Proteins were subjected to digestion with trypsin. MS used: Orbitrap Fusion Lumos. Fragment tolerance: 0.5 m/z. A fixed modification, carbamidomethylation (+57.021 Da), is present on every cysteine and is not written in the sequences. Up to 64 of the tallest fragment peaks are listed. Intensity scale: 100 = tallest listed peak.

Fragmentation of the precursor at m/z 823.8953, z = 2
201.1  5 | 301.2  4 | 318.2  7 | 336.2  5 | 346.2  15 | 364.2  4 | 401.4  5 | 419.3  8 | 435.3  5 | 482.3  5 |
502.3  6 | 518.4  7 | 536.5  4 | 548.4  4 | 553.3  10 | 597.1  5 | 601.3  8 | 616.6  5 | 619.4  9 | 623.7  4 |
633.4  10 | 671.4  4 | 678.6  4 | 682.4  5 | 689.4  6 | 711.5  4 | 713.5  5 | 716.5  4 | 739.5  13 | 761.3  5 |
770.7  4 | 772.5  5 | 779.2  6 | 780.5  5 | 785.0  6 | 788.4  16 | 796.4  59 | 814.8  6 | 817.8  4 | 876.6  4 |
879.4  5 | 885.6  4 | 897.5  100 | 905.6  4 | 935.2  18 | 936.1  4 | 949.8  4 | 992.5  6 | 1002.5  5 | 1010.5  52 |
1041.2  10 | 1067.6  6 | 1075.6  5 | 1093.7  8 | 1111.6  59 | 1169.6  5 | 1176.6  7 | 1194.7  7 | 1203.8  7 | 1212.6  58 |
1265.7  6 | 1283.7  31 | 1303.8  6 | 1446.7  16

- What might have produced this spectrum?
  VTYATTLTGGEAFCR [near certain, 99%]

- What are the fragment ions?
  201.1 b2
318.2 y2-NH3
336.2 a3
346.2 b3-H2O
364.2 b3
435.3 b4
482.3 y3
518.4 b5-H2O
553.3 y4
619.4 b6-H2O
633.4 y12-H2O++
682.4 y5
739.5 y6
796.4 y7
879.4 y8-H2O
897.5 y8
992.5 y9-H2O
1010.5 y9
1093.7 y10-H2O
1111.6 y10
1194.7 y11-H2O
1212.6 y11
1265.7 y12-H2O
1283.7 y12
1446.7 y13

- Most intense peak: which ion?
  m/z 897.5, ion y8, the last 8 residues (TGGEAFCR), charge 1+.

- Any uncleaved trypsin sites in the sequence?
  No, none.

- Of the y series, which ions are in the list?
  y3, y4, y5, y6, y7, y8, y9, y10, y11, y12 and y13.

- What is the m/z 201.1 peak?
  Assignment for m/z 201.1: b2, i.e. the first 2 residues (VT), charge 1+.